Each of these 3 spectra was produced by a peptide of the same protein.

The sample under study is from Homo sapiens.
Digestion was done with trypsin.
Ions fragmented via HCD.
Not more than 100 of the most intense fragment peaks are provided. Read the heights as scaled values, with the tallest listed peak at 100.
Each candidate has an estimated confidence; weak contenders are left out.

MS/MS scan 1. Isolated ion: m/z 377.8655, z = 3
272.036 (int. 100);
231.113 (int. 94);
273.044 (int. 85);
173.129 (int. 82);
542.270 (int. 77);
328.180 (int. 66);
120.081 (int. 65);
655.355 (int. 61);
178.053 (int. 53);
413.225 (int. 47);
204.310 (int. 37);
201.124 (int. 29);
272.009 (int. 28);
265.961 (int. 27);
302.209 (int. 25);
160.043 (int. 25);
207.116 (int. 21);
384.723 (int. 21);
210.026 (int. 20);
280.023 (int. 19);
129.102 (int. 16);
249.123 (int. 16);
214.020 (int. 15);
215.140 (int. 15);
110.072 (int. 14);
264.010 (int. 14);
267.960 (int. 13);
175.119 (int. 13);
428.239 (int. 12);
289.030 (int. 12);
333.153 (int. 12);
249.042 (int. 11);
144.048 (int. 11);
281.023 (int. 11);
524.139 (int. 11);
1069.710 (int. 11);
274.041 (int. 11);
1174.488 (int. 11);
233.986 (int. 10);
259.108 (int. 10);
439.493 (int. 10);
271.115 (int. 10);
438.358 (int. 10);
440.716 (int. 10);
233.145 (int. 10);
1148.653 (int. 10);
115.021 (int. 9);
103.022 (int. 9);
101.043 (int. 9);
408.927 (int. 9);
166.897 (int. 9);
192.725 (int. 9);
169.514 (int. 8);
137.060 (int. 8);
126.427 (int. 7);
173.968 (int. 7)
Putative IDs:
#1 EFSIIEHTR - 0.99
Labelled peaks:
- y4, 542.270
- y5^2+, 328.180
- F immonium, 120.081
- y5, 655.355
- y3, 413.225
- y3^2+, 207.116
- y6^2+, 384.723
- a2, 249.123
- H immonium, 110.072
- y1, 175.119
- y7^2+, 428.239
- b2-H2O, 259.108

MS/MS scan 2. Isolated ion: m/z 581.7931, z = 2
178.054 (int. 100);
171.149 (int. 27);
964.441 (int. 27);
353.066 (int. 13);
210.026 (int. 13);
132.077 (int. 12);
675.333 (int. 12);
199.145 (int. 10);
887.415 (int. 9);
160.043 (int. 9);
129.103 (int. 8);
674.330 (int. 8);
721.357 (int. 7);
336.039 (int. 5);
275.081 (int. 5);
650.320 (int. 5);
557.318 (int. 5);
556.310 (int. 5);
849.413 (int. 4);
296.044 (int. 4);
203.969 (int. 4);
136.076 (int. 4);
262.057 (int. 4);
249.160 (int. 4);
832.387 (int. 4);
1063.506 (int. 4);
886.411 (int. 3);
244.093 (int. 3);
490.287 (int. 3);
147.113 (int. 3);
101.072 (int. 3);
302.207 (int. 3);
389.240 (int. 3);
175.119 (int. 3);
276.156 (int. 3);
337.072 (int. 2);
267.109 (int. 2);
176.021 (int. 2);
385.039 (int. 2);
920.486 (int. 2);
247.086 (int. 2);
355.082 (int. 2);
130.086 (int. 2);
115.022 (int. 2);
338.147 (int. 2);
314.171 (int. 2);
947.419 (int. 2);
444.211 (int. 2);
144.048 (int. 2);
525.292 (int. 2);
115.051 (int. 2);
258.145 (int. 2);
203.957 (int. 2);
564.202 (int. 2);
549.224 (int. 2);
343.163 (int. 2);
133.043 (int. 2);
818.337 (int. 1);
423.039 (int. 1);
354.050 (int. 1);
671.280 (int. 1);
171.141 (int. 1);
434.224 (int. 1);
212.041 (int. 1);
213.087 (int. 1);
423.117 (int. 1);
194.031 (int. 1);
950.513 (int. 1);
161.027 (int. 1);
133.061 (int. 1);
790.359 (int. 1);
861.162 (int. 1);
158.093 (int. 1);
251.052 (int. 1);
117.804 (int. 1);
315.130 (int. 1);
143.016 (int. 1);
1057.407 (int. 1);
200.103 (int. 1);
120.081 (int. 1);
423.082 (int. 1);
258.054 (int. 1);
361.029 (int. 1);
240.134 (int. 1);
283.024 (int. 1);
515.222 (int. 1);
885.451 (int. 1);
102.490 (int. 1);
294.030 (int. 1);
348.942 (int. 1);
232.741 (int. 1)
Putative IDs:
#1 VVDQAC(cam)TLEK - 0.99
Labelled peaks:
- a2, 171.149
- y8, 964.441
- b2, 199.145
- y1-H2O, 129.103
- y6, 721.357
- y5, 650.320
- y7, 849.413
- y7-NH3, 832.387
- y9, 1063.506
- y4, 490.287
- y1, 147.113
- Q immonium, 101.072
- y3, 389.240
- y2, 276.156
- y1-NH3, 130.086
- b3, 314.171
- y8-NH3, 947.419
- y2-H2O, 258.145
- int. VDQ, 343.163
- C(cam) immonium, 133.043
- int. DQA, 315.130

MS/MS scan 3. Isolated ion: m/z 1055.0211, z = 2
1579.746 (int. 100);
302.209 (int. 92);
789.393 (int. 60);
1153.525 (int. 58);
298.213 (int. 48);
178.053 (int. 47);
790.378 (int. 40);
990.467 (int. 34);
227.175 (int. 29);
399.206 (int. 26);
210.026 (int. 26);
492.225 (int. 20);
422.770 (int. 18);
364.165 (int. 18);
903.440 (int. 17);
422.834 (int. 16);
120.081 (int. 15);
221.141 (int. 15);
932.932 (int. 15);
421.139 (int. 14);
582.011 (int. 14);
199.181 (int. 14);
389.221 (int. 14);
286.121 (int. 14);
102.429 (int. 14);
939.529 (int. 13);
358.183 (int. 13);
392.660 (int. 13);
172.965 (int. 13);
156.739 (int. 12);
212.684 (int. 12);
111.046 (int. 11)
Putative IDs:
#1 ILAMTPESIYSNPSIQGC(cam)K - 0.99
Labelled peaks:
- y14, 1579.746
- y7, 789.393
- y10, 1153.525
- b3, 298.213
- y14^2+, 790.378
- y9, 990.467
- b2, 227.175
- y4, 492.225
- y3, 364.165
- y8, 903.440
- y17-H2O^2+, 932.932
- a2, 199.181

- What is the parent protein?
  Outer kinetochore KNL1 complex subunit KNL1 (KNL1, Q8NG31).